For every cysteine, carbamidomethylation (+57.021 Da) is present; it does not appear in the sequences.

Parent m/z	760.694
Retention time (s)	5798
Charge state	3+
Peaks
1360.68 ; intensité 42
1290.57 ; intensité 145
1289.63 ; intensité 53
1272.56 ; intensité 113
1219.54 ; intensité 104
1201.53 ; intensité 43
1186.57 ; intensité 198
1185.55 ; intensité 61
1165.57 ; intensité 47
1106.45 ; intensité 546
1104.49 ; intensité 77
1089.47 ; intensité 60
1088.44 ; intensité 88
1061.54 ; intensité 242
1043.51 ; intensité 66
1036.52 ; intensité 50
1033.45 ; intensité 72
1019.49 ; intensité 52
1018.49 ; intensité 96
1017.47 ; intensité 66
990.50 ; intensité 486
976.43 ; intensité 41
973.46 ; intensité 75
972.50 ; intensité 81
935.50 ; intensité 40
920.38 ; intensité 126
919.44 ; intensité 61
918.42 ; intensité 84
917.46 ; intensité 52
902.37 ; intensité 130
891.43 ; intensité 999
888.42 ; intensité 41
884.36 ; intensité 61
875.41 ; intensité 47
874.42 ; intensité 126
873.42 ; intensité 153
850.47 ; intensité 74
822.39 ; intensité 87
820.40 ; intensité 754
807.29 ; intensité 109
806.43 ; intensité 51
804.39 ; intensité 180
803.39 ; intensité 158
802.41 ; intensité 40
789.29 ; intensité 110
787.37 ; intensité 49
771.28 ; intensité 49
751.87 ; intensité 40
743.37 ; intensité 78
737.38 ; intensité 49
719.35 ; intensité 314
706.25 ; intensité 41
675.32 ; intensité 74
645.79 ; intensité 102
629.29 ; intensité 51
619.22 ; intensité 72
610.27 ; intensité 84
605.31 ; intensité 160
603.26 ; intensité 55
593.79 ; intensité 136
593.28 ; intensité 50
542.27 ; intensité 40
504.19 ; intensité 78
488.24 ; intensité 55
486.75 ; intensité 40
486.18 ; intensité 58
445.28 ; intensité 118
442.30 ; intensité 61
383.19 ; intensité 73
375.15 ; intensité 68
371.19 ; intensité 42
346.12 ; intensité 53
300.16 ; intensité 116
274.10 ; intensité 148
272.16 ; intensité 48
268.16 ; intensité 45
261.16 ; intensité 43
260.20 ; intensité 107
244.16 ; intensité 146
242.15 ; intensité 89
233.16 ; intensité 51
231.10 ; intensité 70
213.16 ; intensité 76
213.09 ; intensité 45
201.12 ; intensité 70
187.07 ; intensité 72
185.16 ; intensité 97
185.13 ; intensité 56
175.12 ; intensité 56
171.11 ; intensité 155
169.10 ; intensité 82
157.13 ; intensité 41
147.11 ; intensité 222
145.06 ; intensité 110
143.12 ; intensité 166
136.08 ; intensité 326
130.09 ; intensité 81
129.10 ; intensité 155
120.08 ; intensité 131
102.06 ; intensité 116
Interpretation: SGETEDSTIADLAVATNCGQIK - 0.99
Matched intensity: 65% | Bond coverage: 18 of 21 | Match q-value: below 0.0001 | Order taken from the database: S1-G2, A10-D11, G19-Q20
Annotation:
102.06 → immonium E
129.10 → y1-18
130.09 → y1-17
143.12 → internal AV-28
145.06 → b2
147.11 → y1
157.13 → internal IA-28
171.11 → internal AV
185.13 → internal IA
187.07 → internal GE
213.09 → internal ET-18
231.10 → internal ET
242.15 → internal QI
260.20 → y2
272.16 → internal VAT
274.10 → b3
300.16 → internal IAD
346.12 → internal CGQ
371.19 → internal ADLA
375.15 → b4
445.28 → y4
486.18 → b5-18
486.75 → y9-18^2
504.19 → b5
605.31 → y5
619.22 → b6
706.25 → b7
719.35 → y6
737.38 → y14^2
789.29 → b8-18
807.29 → b8
820.40 → y7
873.42 → y8-18
874.42 → y8-17
891.43 → y8
902.37 → b9-18
920.38 → b9
972.50 → y9-18
973.46 → y9-17
990.50 → y9
1061.54 → y10
1088.44 → b11-18
1106.45 → b11
1201.53 → b12-18
1219.54 → b12
1272.56 → b13-18
1290.57 → b13
1360.68 → y13

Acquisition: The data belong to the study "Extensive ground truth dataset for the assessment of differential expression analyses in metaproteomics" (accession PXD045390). The digestion used trypsin. MS/MS on Orbitrap Exploris 480, fragmentation by HCD.